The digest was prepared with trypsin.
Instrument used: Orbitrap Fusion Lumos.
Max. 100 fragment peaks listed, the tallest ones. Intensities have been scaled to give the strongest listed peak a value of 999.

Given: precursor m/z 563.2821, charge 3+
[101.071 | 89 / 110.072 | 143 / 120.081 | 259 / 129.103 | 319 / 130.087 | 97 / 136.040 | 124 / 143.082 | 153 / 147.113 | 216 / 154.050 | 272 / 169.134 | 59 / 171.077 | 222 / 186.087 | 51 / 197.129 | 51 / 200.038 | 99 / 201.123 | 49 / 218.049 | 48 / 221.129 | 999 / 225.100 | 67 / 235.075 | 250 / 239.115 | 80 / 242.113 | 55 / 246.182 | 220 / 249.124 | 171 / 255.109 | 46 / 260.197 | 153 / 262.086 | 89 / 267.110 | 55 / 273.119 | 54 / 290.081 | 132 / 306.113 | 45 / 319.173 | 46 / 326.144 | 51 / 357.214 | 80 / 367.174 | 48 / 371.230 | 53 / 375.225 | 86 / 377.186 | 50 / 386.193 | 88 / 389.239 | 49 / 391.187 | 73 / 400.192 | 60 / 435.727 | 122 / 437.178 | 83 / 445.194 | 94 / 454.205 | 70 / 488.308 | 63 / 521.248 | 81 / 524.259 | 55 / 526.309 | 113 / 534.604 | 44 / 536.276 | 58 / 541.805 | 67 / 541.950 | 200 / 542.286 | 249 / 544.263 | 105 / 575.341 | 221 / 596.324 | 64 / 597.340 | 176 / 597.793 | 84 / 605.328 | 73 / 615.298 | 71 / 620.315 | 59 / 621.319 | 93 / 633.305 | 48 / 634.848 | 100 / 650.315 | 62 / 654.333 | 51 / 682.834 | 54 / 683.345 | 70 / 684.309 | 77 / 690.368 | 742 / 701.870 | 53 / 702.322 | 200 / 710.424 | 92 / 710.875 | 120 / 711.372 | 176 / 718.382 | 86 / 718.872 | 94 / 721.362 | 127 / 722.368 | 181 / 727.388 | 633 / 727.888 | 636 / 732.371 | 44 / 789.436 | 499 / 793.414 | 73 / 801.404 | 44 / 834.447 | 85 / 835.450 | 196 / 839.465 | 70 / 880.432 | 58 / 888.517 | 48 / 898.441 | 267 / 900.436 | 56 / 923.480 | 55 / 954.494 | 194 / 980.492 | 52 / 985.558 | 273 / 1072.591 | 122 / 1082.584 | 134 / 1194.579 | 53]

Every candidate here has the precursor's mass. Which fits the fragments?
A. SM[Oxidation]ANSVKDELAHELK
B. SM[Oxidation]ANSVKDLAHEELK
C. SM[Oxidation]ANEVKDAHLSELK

A, sequence SM[Oxidation]ANSVKDELAHELK. Matched b and y ions: 14 for A, 12 for B and 8 for C.

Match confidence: 99%
Annotated peaks: y1 +K (147.113) | y2 +L (260.197) | y3 +E (389.239) | y5 +AH (597.340) | y6 +L (710.424) | y7 +E (839.465) | y8 +D (954.494) | y9 +K (1082.584) | y9^2+ (541.805) | y11^2+ +SV (634.848) | y13^2+ +AN (727.388) | b2 +SM[Oxidation] (235.075) | b3 +A (306.113) | b12^2+ (650.315) | y1-18 (129.103) | y1-17 (130.087) | y3-18 (371.230) | y13-18^2+ (718.382) | y13-17^2+ (718.872) | b2-64 (171.077) | b3-64 (242.113) | precursor-64^3+ (541.950) | int ANS-18 (255.109) | int ANS (273.119) | immonium H (110.072) | precursor-64^3+ iso1 (542.286) | y13^2+ iso1 (727.888)